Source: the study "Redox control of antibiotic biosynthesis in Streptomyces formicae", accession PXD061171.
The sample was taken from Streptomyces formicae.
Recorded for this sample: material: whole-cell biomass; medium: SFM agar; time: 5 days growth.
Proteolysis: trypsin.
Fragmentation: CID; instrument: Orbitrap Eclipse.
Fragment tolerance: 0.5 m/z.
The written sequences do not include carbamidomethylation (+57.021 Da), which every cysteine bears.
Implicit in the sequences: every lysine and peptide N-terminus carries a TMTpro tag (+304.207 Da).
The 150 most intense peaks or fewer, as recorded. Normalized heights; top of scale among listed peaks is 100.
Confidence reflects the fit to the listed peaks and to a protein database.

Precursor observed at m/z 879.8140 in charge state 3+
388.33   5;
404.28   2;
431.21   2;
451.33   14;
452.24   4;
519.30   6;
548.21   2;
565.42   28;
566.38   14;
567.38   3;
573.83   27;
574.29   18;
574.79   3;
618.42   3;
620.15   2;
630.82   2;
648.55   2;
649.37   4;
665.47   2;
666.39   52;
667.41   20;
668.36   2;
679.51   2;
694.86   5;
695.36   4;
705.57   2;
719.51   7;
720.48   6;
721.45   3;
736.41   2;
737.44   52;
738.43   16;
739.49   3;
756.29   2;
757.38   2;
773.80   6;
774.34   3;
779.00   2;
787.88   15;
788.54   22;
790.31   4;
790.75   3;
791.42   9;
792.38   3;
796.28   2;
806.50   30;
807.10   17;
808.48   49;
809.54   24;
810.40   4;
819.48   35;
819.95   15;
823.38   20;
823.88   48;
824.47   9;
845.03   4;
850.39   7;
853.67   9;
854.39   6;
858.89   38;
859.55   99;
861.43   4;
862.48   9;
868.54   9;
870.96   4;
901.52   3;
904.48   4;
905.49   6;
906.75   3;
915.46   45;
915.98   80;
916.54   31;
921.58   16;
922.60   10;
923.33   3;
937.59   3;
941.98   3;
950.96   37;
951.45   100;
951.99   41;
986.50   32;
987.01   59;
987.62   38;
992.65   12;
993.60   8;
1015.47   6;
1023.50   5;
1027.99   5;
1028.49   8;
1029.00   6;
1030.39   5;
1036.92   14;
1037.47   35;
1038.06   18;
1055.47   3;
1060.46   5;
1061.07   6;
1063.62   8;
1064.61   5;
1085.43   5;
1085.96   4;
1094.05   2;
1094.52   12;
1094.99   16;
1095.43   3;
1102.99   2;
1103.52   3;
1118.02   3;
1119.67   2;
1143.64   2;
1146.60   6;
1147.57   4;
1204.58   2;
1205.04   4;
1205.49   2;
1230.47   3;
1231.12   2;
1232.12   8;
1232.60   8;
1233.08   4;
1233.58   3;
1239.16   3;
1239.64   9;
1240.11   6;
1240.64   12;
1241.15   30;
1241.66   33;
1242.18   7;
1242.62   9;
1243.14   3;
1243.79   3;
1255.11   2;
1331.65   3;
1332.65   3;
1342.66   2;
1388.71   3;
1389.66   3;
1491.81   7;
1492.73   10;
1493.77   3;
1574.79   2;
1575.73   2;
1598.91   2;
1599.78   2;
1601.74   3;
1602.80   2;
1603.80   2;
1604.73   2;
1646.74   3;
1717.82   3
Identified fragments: {"404.28": "b1", "451.33": "y1", "452.24": "y1 iso1", "519.30": "b2", "565.42": "y2", "566.38": "y2 iso1", "573.83": "b8(2+)", "666.39": "y3", "667.41": "y3 iso1", "694.86": "b11(2+)", "737.44": "y4", "738.43": "y4 iso1", "787.88": "b12(2+)", "791.42": "y5-NH3", "792.38": "y5-NH3 iso1", "808.48": "y5", "809.54": "y5 iso1", "823.88": "b13(2+)", "858.89": "b14(2+)", "861.43": "b5", "915.46": "b15(2+)", "921.58": "y6", "922.60": "y6 iso1", "951.45": "b16(2+)", "987.01": "b17(2+)", "992.65": "y7", "993.60": "y7 iso1", "1028.49": "b18-NH3(2+) or b18-H2O(2+)", "1037.47": "b18(2+)", "1063.62": "y8", "1064.61": "y8 iso1", "1094.52": "b19(2+)", "1146.60": "b8", "1147.57": "b8 iso1", "1232.60": "y9-NH3 or a9", "1331.65": "b10", "1332.65": "b10 iso1", "1388.71": "b11", "1389.66": "b11 iso1", "1491.81": "y12", "1574.79": "b12", "1575.73": "b12 iso1"}
Leading candidate: VDRGEGLDNAGWAALAATNK (prob. 0.99)
PTMs: only the fixed ones
Formula: C102[13C]14H187N29[15N]4O36
Calculated mass: 2636.4168 Da
Intensity explained: 45%
Species: Streptomyces formicae
Precursor neutral mass: 2636.420 Da
Order taken from the database: R3-E5, G6-D8, N9-A10